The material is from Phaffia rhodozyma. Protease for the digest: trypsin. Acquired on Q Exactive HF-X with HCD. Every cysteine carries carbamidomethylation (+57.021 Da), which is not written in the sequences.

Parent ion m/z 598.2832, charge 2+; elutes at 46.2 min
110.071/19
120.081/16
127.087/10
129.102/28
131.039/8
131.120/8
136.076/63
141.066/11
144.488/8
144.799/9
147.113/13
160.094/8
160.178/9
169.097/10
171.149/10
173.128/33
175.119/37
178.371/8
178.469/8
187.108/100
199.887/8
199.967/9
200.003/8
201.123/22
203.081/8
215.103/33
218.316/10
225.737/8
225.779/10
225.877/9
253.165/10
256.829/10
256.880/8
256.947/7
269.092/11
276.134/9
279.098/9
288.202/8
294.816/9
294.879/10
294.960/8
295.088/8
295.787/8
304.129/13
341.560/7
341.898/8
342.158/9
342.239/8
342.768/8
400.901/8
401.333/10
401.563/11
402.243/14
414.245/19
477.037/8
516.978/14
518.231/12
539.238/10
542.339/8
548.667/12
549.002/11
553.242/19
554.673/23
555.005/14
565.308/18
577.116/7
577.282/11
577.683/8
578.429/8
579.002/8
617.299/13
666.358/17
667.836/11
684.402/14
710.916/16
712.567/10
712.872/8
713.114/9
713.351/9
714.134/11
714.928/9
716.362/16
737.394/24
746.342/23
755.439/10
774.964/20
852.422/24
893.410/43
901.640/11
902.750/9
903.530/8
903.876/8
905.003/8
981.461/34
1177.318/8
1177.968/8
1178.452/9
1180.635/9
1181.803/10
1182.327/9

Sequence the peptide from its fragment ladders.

The precursor m/z of 598.2832 at charge 2+ translates to a neutral mass of 1194.552 Da.

y series, reading in from the C-terminus, initial value water plus a proton (19.018):
y1 175.119: +156.101 = R
y2 288.202: +113.083 = L/I
y3 402.243: +114.041 = N
y4 565.308: +163.065 = Y
y5 666.358: +101.050 = T
y6 737.394: +71.036 = A
y7 852.422: +115.028 = D
y8 981.461: +129.039 = E
Final y -> MH+: 214.10 = a mass that would fit D + V

Partial sequence: (214.10 Da)EDATYNLR. Leu and Ile weigh the same, so both are written L.

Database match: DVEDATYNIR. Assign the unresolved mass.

DV weighs 214.095, for the gap of 214.10.
Peptide mass: 1194.552 Da (calculated).

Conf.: 99%
Labelled peaks:
175.12: y1+
288.20: y2+
402.24: y3+
565.31: y4+
666.36: y5+
737.39: y6+
852.42: y7+
981.46: y8+
215.10: b2+
187.11: a2+
136.08: Y immonium